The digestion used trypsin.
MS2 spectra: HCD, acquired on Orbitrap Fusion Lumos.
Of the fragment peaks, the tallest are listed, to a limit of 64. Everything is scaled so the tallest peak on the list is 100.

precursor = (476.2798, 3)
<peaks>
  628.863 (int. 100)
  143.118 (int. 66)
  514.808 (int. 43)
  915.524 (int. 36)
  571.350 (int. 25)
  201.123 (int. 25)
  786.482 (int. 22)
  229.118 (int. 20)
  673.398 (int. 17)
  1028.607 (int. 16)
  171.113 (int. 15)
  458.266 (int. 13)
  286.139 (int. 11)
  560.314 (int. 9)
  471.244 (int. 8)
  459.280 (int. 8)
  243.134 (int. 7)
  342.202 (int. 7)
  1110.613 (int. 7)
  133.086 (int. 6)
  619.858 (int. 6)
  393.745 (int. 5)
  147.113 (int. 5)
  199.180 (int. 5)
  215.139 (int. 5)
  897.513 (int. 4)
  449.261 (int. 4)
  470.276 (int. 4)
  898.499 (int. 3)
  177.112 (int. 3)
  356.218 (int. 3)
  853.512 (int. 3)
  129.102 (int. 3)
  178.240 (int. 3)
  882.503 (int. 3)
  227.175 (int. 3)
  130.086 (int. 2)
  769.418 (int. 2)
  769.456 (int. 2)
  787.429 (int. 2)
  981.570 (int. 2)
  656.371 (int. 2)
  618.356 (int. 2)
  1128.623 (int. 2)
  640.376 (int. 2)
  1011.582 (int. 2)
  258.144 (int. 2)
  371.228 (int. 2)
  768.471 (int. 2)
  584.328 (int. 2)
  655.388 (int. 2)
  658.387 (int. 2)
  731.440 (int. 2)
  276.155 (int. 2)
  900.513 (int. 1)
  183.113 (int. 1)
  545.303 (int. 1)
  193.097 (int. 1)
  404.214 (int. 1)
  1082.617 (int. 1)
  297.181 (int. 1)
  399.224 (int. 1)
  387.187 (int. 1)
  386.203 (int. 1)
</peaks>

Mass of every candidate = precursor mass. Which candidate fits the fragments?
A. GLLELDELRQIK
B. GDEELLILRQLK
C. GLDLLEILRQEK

Candidate C: GLDLLEILRQEK.

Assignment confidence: very high, 99%
Fragment ions: y1-H2O = 129.102 | y1-NH3 = 130.086 | a2 = 143.118 | y1 = 147.113 | b2 = 171.113 | int. LL-CO = 199.180 | int. LD-CO = 201.123 | int. LE-CO = 215.139 | int. LL = 227.175 | int. LD = 229.118 | int. LE = 243.134 | a3 = 258.144 | y2 = 276.155 | b3 = 286.139 | int. LDL = 342.202 | int. LLE = 356.218 | a4 = 371.228 | y3-H2O = 386.203 | y3-NH3 = 387.187 | y6^2+ = 393.745 | b4 = 399.224 | y3 = 404.214 | y7-H2O^2+ = 449.261 | y7^2+ = 458.266 | precursor-H2O^3+ = 470.276 | int. DLLE = 471.244 | y8^2+ = 514.808 | y4 = 560.314 | y9^2+ = 571.350 | y10-H2O^2+ = 619.858 | y10^2+ = 628.863 | y5-H2O = 655.388 | y5-NH3 = 656.371 | y5 = 673.398 | y6-H2O = 768.471 | y6-NH3 = 769.456 | y6 = 786.482 | y7-H2O = 897.513 | y7-NH3 = 898.499 | y7 = 915.524 | y8-NH3 = 1011.582 | y8 = 1028.607